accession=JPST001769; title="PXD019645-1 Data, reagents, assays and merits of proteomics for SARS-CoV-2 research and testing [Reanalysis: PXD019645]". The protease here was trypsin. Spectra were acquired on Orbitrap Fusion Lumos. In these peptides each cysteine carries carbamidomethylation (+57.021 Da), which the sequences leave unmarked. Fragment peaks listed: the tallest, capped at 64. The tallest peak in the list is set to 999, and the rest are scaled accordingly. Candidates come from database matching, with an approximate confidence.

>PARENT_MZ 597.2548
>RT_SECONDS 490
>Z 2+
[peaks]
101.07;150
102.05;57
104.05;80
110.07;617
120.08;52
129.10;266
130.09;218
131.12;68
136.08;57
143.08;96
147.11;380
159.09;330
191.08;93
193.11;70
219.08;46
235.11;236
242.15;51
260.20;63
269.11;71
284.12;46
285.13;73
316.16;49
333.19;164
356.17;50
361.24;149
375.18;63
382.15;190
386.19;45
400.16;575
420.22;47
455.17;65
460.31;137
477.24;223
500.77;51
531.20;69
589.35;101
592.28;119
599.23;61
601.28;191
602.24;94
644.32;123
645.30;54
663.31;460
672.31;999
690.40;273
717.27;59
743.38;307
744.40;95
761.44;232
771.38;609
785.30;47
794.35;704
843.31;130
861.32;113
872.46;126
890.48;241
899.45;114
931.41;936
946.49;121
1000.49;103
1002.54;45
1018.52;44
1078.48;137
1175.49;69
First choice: DFHMADGSWK [secure, 99%]
Modifications: none; Elemental formula: C53H72N14O16S; Explained intensity: 55%; Order taken from the database: none
Assignments: y1 at 147.11; y2 at 333.19; y3 at 420.22; y4 at 477.24; y5 at 592.28; y6 at 663.31; y7 at 794.35; y8 at 931.41; y9 at 1078.48; b3 at 400.16; b4 at 531.20; b5 at 602.24; b8 at 861.32; y1-H2O at 129.10; y1-NH3 at 130.09; y2-NH3 at 316.16; b3-H2O at 382.15; b8-H2O at 843.31; a2 at 235.11; int. HM at 269.11; int. FH at 285.13; int. HMAD at 455.17; imm. M at 104.05; imm. H at 110.07; imm. F at 120.08; imm. W at 159.09
Probably mixed in: MSRPEAVQEATEVTLK (3+), giving b2 at 219.08; y2 at 260.20; y3 at 361.24; b3 at 375.18; y4 at 460.31; y5 at 589.35; b5 at 601.28; b6 at 672.31; y6 at 690.40; y7 at 761.44; b7 at 771.38; y8 at 890.48